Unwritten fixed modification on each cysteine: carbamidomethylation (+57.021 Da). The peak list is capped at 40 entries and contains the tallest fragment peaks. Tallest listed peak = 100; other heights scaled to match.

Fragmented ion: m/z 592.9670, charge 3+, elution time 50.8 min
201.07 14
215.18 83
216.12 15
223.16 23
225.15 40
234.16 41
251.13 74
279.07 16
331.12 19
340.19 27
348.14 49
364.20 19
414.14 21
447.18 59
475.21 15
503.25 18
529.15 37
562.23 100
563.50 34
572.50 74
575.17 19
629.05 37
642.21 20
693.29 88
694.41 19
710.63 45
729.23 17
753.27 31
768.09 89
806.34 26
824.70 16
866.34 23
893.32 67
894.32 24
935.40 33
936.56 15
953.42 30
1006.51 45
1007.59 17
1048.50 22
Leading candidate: ELDYLHISLMDVNSK
Certainty: 0.99
Other possibilities: none
PTMs: none
Formula: C78H125N19O26S
Calculated mass: 1775.8764 Da
Precursor error: +1.6 ppm
Cleavages seen: 13 of 14
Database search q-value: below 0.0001
Order not fixed by the main ion series: S14-K15
Marked peaks: [(215.18, "a2"), (234.16, "y2"), (331.12, "y3-17"), (340.19, "b3-18"), (348.14, "y3"), (447.18, "y4"), (503.25, "b4-18"), (562.23, "y5"), (572.50, "y10^2"), (629.05, "y11^2"), (693.29, "y6"), (694.41, "y6 M+1"), (710.63, "y12^2"), (753.27, "b6-18"), (768.09, "y13^2"), (806.34, "y7"), (824.70, "y14^2"), (866.34, "b7-18"), (893.32, "y8"), (894.32, "y8 M+1"), (1006.51, "y9"), (1007.59, "y9 M+1")]

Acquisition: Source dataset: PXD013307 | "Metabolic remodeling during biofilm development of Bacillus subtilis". Species: Bacillus subtilis subsp. subtilis NCIB 3610 = ATCC 6051 = DSM 10. Sample conditions: strain: NCIB 3610; material: pellicle biofilm cells; time: 32 h. Peptides were generated by digestion with trypsin. Fragmentation technique: HCD. The fragment scans are low resolution (about ±0.5 m/z).